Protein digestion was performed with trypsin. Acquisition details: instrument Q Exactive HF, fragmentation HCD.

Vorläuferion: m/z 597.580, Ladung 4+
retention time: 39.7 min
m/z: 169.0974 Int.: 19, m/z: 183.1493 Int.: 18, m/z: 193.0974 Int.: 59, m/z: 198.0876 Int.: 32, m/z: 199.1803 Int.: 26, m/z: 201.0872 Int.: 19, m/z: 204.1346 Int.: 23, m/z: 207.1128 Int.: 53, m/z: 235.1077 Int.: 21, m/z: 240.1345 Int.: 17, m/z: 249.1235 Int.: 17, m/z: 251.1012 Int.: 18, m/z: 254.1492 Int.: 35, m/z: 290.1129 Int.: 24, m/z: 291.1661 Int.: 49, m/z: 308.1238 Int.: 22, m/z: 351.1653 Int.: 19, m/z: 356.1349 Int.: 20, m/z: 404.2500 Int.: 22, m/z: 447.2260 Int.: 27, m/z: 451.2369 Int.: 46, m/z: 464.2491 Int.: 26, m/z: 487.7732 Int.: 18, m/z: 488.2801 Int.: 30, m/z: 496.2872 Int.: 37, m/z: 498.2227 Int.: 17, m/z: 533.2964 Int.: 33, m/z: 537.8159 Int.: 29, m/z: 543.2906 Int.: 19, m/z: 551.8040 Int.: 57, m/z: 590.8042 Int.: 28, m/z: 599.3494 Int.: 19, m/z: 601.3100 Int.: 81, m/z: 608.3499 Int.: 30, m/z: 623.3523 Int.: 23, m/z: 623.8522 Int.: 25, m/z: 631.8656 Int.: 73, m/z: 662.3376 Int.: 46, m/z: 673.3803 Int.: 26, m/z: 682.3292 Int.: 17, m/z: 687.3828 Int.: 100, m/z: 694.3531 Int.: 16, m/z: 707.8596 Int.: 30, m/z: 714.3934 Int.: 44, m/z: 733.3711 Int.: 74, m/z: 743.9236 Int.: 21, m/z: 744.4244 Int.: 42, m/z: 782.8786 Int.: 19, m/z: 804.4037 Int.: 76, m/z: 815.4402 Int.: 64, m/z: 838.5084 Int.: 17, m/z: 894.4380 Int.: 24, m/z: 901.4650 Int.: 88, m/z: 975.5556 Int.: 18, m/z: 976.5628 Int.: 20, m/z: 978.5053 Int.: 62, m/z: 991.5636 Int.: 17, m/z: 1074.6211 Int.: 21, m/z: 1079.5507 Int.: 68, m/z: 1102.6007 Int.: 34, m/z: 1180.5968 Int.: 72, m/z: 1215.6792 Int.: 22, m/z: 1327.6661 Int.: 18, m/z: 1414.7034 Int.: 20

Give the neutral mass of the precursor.
Computed: 2386.291 Da. Method: (m/z − 1.00728) × 4.

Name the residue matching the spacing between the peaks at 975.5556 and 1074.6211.
It works out to 99.0655, which fits valine (V) (residue mass 99.0684).

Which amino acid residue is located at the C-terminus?
Lysine (K).

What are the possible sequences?
ASIPLKDIHVNGQLPAAEEISGK, very high

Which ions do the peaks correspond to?
204.1346 y2, 240.1345 internal PAA, 254.1492 b3-H2O, 291.1661 y3, 404.2500 y4, 451.2369 y9^2, 488.2801 b9^2, 496.2872 b14^3, 498.2227 internal PAAEE, 533.2964 y5, 537.8159 b10^2, 623.3523 b12^2, 623.8522 b12^2 M+1, 662.3376 y6, 687.3828 b13^2, 733.3711 y7, 743.9236 b14^2, 804.4037 y8, 838.5084 b8, 901.4650 y9, 975.5556 b9, 976.5628 b9 M+1, 1074.6211 b10

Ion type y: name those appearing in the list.
y2, y3, y4, y5, y6, y7, y8 and y9.